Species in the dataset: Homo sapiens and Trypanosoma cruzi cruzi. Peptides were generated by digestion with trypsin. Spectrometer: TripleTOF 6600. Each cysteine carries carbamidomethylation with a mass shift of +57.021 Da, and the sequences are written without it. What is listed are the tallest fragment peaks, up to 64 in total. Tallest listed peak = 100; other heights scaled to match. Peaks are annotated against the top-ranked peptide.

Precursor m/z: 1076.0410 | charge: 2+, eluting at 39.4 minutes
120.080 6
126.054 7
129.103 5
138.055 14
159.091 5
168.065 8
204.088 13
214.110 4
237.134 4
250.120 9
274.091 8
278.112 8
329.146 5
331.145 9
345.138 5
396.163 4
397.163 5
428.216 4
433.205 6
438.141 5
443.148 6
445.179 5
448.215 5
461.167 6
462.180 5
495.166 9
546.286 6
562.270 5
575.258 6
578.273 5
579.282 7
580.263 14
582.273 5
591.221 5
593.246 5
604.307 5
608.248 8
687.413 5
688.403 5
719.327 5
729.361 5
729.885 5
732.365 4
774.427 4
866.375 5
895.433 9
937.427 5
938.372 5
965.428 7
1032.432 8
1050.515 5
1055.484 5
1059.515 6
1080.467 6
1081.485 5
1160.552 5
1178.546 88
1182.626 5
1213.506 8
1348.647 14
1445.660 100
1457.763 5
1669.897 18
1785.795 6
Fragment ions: 1178.546 b10, 546.286 b5, 120.080 F immonium, 433.205 b4, 159.091 W immonium, 604.307 y5, 1160.552 b10-H2O, 732.365 b6
Candidate peptides: {"LGDFLWQNFGGRGVVDTNR": 0.90}
Modified residues: none
Chemical formula: C96H143N29O28
Calculated mass: 2150.0657 Da
Explained intensity: 21%
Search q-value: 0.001
Measured neutral mass: 2150.067 Da
Order not fixed by the main ion series: L1-F4, Q7-G10, G11-V14, V15-R19